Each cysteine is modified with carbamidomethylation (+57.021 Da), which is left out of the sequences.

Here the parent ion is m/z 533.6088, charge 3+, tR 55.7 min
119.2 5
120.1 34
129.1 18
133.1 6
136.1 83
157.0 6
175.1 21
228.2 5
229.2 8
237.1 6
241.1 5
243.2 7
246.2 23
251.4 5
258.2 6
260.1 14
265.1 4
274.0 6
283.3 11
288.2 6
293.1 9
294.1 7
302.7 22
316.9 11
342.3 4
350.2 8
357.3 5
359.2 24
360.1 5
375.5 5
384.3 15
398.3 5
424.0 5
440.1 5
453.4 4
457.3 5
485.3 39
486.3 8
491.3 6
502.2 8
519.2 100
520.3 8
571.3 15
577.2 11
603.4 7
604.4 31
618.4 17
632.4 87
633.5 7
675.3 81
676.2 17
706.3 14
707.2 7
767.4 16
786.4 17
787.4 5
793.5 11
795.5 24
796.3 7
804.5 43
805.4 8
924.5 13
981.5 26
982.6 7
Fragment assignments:
519.2,y4
632.4,b5
136.1,Y immonium
675.3,y6
804.5,y7
485.3,b4
120.1,F immonium
604.4,a5
981.5,b8
359.2,y3
795.5,b6
246.2,y2
175.1,y1
618.4,y5
676.2,y6 13C
786.4,y7-H2O
260.1,y4^2+
924.5,b7
316.9,b5^2+
805.4,y7 13C
520.3,y4 13C
229.2,y2-NH3
486.3,b4 13C
243.2,b4^2+
982.6,b8 13C
633.5,b5 13C
796.3,b6 13C
258.2,b2
491.3,b8^2+
241.1,b2-NH3
398.3,b6^2+
360.1,y3 13C
228.2,y2-H2O
457.3,a4
357.3,b3
342.3,y3-NH3
What it could be: {"TRVQFYEGVCIAR": "almost certain"}
Elemental formula: C70H111N21O20S
Calculated mass: 1597.8035 Da
Error: +0.7 ppm
Explained intensity: 77%
Bonds covered: 11 of 12
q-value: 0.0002
Protein match: Large ribosomal subunit protein bL19 (rplS, A0A147J6A2)
Precursor neutral mass: 1597.805 Da

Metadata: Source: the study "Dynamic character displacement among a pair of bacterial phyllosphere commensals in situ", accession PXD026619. Species listed for the study: Rhizobium sp. Leaf68 and Sphingomonas sp. Leaf257. The proteins were cleaved with trypsin. The instrument was Orbitrap Fusion, and the fragmentation method was HCD. Low-resolution MS/MS; allow 0.5 m/z on fragment masses.